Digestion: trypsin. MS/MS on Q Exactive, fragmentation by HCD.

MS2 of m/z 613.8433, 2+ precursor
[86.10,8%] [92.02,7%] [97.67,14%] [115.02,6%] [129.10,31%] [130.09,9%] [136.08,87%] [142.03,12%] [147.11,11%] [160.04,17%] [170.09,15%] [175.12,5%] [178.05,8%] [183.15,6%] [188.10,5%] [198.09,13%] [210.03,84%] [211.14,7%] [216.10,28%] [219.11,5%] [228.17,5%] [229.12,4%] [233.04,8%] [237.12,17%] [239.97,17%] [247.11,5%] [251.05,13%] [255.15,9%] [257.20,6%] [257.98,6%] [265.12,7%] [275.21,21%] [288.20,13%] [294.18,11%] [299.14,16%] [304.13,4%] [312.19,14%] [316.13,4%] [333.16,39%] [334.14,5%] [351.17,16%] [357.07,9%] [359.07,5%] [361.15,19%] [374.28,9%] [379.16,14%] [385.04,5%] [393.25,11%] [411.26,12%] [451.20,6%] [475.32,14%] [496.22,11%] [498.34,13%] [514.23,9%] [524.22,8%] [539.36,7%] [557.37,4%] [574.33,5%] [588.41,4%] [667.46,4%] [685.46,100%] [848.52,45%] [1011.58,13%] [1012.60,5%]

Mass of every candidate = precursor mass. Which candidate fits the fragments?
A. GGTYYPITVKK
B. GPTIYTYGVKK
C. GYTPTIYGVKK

A, i.e. GGTYYPITVKK. b and y ions matched in the spectrum: 10 for A, 3 for B and 3 for C.

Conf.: high, 99%
Ions assigned: y6 at 685.46 | imm(Y) at 136.08 | y7 at 848.52 | y1-H2O at 129.10 | b3 at 216.10 | y2 at 275.21 | b4-H2O at 361.15 | internal TY-CO at 237.12 | a4 at 351.17 | y4 at 475.32 | internal PIT at 312.19 | b4 at 379.16 | b3-H2O at 198.09 | y8 at 1011.58 | internal PITV at 411.26 | internal PIT-H2O at 294.18 | y1 at 147.11 | y1-NH3 at 130.09 | y3 at 374.28 | b5-H2O at 524.22 | imm(L/I) at 86.10 | internal TY at 265.12 | internal PI at 211.14 | y2-H2O at 257.20 | internal PI-CO at 183.15 | a3 at 188.10 | internal TY-H2O at 247.11 | internal VK at 228.17 | y5 at 588.41 | y6-H2O at 667.46